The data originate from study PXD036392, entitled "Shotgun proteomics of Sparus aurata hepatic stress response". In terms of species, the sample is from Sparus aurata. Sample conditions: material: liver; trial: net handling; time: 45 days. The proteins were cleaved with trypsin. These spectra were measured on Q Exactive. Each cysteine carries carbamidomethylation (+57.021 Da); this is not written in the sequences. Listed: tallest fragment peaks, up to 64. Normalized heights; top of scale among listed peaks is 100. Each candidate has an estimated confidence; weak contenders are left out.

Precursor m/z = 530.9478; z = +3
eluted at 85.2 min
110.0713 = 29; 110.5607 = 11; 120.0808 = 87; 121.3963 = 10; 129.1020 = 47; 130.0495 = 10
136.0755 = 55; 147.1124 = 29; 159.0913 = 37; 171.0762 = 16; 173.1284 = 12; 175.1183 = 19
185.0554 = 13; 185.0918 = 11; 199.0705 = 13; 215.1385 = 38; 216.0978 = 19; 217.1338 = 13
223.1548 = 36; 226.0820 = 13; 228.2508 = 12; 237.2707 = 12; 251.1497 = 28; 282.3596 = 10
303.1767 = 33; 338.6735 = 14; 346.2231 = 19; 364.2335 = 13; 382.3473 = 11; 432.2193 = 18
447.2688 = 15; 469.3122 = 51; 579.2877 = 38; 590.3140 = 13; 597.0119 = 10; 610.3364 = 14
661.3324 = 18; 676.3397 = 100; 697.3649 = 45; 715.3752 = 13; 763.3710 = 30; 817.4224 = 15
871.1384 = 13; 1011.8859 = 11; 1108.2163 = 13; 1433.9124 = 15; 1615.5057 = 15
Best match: HIITYSLSPFEQR
Confidence: high, 99%
Modifications: none; Intensity explained: 59%; Bonds covered: 9 of 12; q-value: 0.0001; From protein: Cytochrome b-c1 complex subunit 8 (UQCRQ, A0A0F6MX78); Location: 13-25; Organism: Sparus aurata
Marked peaks:
110.0713 = 29 = imm. H; 110.5607 = 11 = unknown; 120.0808 = 87 = imm. F; 121.3963 = 10 = unknown; 129.1020 = 47 = unknown; 130.0495 = 10 = unknown
136.0755 = 55 = imm. Y; 147.1124 = 29 = unknown; 159.0913 = 37 = unknown; 171.0762 = 16 = unknown; 173.1284 = 12 = unknown; 175.1183 = 19 = y1
185.0554 = 13 = unknown; 185.0918 = 11 = internal SP; 199.0705 = 13 = unknown; 215.1385 = 38 = internal IT; 216.0978 = 19 = unknown; 217.1338 = 13 = unknown
223.1548 = 36 = a2; 226.0820 = 13 = unknown; 228.2508 = 12 = unknown; 237.2707 = 12 = unknown; 251.1497 = 28 = b2; 282.3596 = 10 = unknown
303.1767 = 33 = y2; 338.6735 = 14 = y5^2+; 346.2231 = 19 = b3-18; 364.2335 = 13 = b3; 382.3473 = 11 = unknown; 432.2193 = 18 = y3
447.2688 = 15 = b4-18; 469.3122 = 51 = unknown; 579.2877 = 38 = y4; 590.3140 = 13 = unknown; 597.0119 = 10 = unknown; 610.3364 = 14 = b5-18
661.3324 = 18 = unknown; 676.3397 = 100 = y5; 697.3649 = 45 = b6-18; 715.3752 = 13 = b6; 763.3710 = 30 = y6; 817.4224 = 15 = unknown
871.1384 = 13 = unknown; 1011.8859 = 11 = unknown; 1108.2163 = 13 = unknown; 1433.9124 = 15 = unknown; 1615.5057 = 15 = unknown